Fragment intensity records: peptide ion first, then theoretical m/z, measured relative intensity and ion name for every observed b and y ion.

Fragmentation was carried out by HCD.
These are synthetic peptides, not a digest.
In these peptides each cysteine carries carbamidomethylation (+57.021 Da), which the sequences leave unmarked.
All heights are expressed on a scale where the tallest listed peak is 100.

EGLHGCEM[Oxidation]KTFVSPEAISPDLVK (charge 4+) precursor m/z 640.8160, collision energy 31
147.113 <14> "y1"; 187.071 <2> "b2"; 246.181 <8> "y2"; 286.176 <9> "y5²⁺"; 329.692 <8> "y6²⁺"
359.265 <8> "y3"; 437.214 <7> "b4"; 474.292 <6> "y4"; 534.800 <16> "y10²⁺"; 571.345 <57> "y5"
580.247 <3> "b10²⁺"; 653.781 <6> "b11²⁺"; 658.377 <100> "y6"; 703.316 <9> "b12²⁺"; 746.832 <24> "b13²⁺"
771.461 <36> "y7"; 783.309 <4> "b7"; 795.358 <4> "b14²⁺"; 842.498 <38> "y8"; 859.879 <23> "b15²⁺"
895.398 <23> "b16²⁺"; 930.344 <6> "b8"; 971.541 <10> "y9"; 1068.594 <4> "y10"

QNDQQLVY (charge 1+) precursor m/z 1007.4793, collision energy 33
243.109 <20> "b2"; 281.150 <3> "y2"; 358.136 <97> "b3"; 486.194 <100> "b4"; 614.253 <37> "b5"
727.337 <22> "b6"; 826.405 <8> "b7"

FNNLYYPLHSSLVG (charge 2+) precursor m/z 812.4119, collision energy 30
175.108 <16> "y2"; 262.119 <100> "b2"; 288.192 <2> "y3"; 376.162 <86> "b3"; 462.256 <5> "y5"
489.246 <25> "b4"; 599.315 <33> "y6"; 652.309 <11> "b5"; 712.399 <4> "y7"; 809.452 <57> "y8"
815.372 <5> "b6"; 972.515 <46> "y9"; 1135.578 <31> "y10"; 1248.662 <9> "y11"; 1336.632 <4> "b11"
1362.705 <7> "y12"; 1449.716 <4> "b12"

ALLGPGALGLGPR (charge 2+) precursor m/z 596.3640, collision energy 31
175.119 <5> "y1"; 185.128 <59> "b2"; 272.172 <4> "y2"; 298.213 <11> "b3"; 329.193 <16> "y3"
355.234 <10> "b4"; 419.251 <94> "y9²⁺"; 442.277 <7> "y4"; 447.761 <45> "y10²⁺"; 499.299 <43> "y5"
504.303 <17> "y11²⁺"; 509.308 <7> "b6"; 560.846 <2> "y12²⁺"; 580.345 <3> "b7"; 612.383 <32> "y6"
683.420 <13> "y7"; 693.429 <1> "b8"; 740.441 <19> "y8"; 837.494 <80> "y9"; 894.516 <100> "y10"
1007.600 <31> "y11"

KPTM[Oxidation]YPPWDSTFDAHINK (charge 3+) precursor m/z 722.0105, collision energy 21
147.113 <27> "y1"; 226.155 <23> "b2"; 261.156 <50> "y2"; 367.681 <53> "b6²⁺"; 374.240 <20> "y3"
416.207 <37> "b7²⁺"; 422.719 <37> "y7²⁺"; 473.243 <17> "y8²⁺"; 474.238 <10> "b4"; 509.247 <37> "b8²⁺"
511.299 <30> "y4"; 516.759 <70> "y9²⁺"; 566.760 <63> "b9²⁺"; 574.273 <43> "y10²⁺"; 582.336 <30> "y5"
610.276 <43> "b10²⁺"; 637.301 <67> "b5"; 660.800 <27> "b11²⁺"; 697.363 <73> "y6"; 715.839 <10> "y12²⁺"
734.354 <37> "b6"; 764.365 <47> "y13²⁺"; 791.848 <20> "b13²⁺"; 827.366 <17> "b14²⁺"; 831.407 <3> "b7"
844.431 <100> "y7"; 895.896 <27> "b15²⁺"; 945.479 <43> "y8"; 952.438 <47> "b16²⁺"; 969.938 <20> "y16²⁺"
1009.459 <30> "b17²⁺"; 1017.486 <23> "b8"; 1018.465 <30> "y17²⁺"; 1032.511 <43> "y9"; 1132.513 <30> "b9"
1147.538 <53> "y10"; 1219.545 <7> "b10"; 1320.593 <13> "b11"; 1333.617 <7> "y11"

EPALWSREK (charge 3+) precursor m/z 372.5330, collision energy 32
147.113 <10> "y1"; 260.148 <16> "y4²⁺"; 276.155 <3> "y2"; 353.188 <34> "y5²⁺"; 409.730 <19> "y6²⁺"
432.257 <7> "y3"; 445.248 <12> "y7²⁺"; 493.775 <1> "y8²⁺"; 519.289 <80> "y4"; 705.368 <100> "y5"
818.452 <7> "y6"; 889.489 <3> "y7"

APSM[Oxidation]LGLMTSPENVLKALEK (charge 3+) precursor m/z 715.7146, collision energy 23
147.113 <28> "y1"; 169.097 <24> "b2"; 256.129 <7> "b3"; 276.155 <7> "y2"; 403.165 <17> "b4"
457.787 <10> "y8²⁺"; 460.277 <7> "y4"; 516.249 <38> "b5"; 570.835 <100> "y10²⁺"; 588.372 <7> "y5"
614.351 <31> "y11²⁺"; 664.875 <34> "y12²⁺"; 686.354 <31> "b7"; 701.456 <21> "y6"; 730.395 <38> "y13²⁺"
786.937 <24> "y14²⁺"; 815.448 <100> "y15²⁺"; 817.395 <24> "b8"; 871.990 <55> "y16²⁺"; 878.952 <10> "b17²⁺"
918.442 <17> "b9"; 935.494 <17> "b18²⁺"; 945.507 <7> "y17²⁺"; 989.023 <83> "y18²⁺"; 1005.474 <28> "b10"
1140.662 <17> "y10"

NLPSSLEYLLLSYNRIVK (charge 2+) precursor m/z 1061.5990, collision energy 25
147.113 <1> "y1"; 228.134 <5> "b2"; 246.181 <4> "y2"; 325.187 <1> "b3"; 359.265 <2> "y3"
629.409 <1> "y5"; 741.378 <2> "b7"; 792.473 <2> "y6"; 879.505 <16> "y7"; 904.441 <2> "b8"
939.012 <2> "b16²⁺"; 948.035 <100> "y16²⁺"; 988.546 <6> "b17²⁺"; 992.589 <11> "y8"; 1004.578 <5> "y17²⁺"
1017.525 <7> "b9"; 1105.673 <9> "y9"; 1130.609 <5> "b10"; 1218.757 <6> "y10"; 1381.820 <6> "y11"
1510.863 <7> "y12"; 1623.947 <2> "y13"; 1877.017 <2> "b16"; 1895.064 <6> "y16"